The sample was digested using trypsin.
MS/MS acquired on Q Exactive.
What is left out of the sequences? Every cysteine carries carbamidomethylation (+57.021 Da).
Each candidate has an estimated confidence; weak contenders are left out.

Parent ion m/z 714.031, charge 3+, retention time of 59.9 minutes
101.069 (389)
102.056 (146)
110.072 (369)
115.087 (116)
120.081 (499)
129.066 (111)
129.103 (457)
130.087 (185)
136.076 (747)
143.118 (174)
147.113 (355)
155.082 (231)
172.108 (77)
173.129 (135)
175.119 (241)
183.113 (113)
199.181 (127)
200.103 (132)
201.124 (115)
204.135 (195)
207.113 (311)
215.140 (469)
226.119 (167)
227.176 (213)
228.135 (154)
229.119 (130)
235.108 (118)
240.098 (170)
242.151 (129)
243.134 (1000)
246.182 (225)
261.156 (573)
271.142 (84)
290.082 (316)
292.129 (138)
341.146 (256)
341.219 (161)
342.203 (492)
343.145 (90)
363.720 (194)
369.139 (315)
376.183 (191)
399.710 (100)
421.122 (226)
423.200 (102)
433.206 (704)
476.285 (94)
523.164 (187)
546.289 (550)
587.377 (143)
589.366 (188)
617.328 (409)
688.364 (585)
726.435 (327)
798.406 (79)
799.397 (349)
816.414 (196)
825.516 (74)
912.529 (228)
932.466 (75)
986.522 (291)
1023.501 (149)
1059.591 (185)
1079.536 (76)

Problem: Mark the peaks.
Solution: 147.11 y1 +K | 204.14 y2 +G | 261.16 y3 +G | 376.18 y4 +D | 433.21 y5 +G | 546.29 y6 +L | 617.33 y7 +A | 688.36 y8 +A | 986.52 y11 +GIQ | 243.13 b2 +IE | 342.20 b3 +V | 129.10 y1-H2O | 130.09 y1-NH3 | 798.41 y9-H2O | 799.40 y9-NH3 | 399.71 y9-H2O^2 | 215.14 a2 | 129.07 AG internal | 155.08 GP internal | 172.11 QA-CO internal | 200.10 QA internal | 201.12 EV-CO internal | 226.12 AGP internal | 229.12 EV internal | 242.15 IQ internal | 271.14 QAA internal | 343.15 GPGM internal | 102.06 imm. E

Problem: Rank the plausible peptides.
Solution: IEVIDGNAGPGMGIQAALGDGGK - 0.99